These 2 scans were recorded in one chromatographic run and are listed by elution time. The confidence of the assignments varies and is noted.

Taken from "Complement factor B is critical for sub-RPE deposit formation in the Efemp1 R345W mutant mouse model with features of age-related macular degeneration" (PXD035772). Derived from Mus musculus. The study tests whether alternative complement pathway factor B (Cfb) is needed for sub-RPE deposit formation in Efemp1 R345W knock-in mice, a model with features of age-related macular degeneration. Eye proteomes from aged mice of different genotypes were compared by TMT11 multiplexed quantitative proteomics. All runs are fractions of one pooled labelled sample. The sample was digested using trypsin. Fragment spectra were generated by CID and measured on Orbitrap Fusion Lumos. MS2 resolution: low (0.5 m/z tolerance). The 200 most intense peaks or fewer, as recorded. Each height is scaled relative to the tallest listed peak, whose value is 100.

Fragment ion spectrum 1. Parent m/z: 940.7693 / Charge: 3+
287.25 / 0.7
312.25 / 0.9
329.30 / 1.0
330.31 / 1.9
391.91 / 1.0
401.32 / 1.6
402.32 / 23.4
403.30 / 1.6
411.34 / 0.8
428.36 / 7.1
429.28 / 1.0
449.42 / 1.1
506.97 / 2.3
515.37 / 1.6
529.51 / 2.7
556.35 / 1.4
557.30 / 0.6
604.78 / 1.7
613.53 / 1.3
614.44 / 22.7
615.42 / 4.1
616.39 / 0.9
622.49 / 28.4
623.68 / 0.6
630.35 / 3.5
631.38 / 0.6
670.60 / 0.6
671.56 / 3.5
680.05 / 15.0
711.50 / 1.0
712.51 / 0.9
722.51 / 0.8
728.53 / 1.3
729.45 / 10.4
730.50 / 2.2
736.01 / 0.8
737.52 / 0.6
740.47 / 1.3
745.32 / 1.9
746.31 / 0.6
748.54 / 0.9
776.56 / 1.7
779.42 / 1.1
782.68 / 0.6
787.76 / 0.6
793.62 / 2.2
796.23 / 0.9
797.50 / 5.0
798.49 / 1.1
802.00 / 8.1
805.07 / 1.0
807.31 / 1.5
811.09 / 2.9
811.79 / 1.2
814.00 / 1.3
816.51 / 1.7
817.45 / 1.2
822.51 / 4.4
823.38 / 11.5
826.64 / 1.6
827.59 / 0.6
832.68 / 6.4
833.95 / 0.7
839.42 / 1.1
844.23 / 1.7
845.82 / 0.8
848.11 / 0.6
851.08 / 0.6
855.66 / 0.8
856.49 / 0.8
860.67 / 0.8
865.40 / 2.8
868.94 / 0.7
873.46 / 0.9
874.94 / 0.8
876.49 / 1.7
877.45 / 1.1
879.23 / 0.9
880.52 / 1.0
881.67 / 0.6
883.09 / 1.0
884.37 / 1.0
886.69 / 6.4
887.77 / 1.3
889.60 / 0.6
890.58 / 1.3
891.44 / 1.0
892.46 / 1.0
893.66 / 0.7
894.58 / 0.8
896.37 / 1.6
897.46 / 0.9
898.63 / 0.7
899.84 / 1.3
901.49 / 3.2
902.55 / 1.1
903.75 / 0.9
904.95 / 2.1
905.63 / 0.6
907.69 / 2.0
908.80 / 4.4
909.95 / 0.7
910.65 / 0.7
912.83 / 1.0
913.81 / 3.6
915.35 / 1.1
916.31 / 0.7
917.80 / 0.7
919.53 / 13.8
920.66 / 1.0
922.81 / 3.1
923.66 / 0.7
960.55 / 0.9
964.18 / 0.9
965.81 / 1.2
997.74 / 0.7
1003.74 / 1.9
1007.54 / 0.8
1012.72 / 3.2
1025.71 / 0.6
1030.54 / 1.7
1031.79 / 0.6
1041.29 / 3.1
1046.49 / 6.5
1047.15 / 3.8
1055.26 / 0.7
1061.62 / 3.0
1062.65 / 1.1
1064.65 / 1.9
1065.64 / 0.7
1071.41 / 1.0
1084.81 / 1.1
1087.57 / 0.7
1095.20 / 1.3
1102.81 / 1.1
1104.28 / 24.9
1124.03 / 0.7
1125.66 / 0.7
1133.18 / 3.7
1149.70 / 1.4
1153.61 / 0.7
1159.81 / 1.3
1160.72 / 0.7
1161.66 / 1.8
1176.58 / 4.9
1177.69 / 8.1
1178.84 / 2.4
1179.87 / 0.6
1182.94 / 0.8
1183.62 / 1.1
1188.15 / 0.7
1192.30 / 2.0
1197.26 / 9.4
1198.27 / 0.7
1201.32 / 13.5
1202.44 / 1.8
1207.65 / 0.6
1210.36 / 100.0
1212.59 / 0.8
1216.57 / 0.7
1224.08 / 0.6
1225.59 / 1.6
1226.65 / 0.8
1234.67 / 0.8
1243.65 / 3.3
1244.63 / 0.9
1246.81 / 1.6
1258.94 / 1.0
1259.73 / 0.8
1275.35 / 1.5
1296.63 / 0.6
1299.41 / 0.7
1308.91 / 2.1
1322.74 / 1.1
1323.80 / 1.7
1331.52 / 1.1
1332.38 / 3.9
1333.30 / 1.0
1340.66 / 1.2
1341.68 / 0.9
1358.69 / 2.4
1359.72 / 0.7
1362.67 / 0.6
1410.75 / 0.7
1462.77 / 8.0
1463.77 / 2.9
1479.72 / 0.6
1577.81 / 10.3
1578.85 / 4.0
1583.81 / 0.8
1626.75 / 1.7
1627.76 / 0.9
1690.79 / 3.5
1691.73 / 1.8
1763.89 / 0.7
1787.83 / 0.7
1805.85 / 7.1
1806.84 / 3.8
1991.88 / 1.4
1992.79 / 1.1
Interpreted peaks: no ion series assigned
Interpretation: unidentified

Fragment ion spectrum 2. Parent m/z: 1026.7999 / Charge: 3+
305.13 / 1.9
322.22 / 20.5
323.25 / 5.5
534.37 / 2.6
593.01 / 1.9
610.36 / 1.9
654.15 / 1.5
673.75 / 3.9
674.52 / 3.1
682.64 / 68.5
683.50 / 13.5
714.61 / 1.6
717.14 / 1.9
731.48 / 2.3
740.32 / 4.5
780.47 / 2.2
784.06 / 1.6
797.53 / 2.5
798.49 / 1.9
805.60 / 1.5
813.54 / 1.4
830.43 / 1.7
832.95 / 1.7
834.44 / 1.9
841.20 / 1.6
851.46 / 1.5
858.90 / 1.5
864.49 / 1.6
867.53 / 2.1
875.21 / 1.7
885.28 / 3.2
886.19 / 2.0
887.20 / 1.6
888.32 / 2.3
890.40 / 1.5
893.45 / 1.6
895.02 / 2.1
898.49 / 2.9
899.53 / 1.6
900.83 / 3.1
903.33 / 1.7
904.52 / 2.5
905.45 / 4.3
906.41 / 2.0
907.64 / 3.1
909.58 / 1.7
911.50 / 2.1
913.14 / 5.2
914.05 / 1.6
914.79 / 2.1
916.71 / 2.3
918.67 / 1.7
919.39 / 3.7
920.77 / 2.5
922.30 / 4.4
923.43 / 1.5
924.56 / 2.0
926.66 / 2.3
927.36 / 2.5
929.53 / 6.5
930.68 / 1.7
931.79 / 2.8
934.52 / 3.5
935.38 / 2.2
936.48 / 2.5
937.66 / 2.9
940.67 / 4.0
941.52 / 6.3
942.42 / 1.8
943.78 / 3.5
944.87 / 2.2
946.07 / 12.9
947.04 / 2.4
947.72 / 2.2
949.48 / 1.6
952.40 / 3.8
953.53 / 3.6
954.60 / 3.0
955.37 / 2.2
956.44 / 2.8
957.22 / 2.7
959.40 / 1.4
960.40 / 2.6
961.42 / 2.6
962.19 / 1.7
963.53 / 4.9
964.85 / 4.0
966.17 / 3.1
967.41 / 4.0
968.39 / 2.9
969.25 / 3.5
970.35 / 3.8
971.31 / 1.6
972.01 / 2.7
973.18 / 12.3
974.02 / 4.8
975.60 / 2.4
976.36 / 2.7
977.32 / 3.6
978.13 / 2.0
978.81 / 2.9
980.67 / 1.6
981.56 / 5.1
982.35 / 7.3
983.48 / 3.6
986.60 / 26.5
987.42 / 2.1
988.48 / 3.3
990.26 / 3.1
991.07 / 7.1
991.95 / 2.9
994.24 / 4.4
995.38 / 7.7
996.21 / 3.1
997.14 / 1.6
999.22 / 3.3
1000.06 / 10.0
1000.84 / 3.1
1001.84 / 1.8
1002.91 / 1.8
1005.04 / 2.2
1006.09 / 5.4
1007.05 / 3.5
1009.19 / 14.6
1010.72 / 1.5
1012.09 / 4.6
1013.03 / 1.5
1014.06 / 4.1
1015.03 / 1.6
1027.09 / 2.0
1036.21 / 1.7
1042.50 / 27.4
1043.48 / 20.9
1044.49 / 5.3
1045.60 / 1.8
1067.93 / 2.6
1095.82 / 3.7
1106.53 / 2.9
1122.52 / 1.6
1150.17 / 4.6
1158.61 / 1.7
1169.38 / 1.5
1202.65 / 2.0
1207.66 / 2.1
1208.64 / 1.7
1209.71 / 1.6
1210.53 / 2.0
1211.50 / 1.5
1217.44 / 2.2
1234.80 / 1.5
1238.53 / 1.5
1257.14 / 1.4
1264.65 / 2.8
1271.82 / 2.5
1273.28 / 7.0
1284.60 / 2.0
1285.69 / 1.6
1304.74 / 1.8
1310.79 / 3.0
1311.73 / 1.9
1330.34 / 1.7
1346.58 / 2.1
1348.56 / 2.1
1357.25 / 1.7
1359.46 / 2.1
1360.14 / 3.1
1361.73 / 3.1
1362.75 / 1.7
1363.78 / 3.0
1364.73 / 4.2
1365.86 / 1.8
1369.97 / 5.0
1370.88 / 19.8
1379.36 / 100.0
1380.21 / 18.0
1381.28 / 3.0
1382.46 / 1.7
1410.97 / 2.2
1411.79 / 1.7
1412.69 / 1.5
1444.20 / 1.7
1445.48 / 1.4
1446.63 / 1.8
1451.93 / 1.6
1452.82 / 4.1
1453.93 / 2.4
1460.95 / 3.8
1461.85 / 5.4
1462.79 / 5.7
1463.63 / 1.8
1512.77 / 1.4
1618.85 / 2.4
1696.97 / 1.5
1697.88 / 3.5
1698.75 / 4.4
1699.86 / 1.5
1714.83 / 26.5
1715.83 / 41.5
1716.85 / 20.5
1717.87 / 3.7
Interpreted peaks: no ion series assigned
Interpretation: no reliable match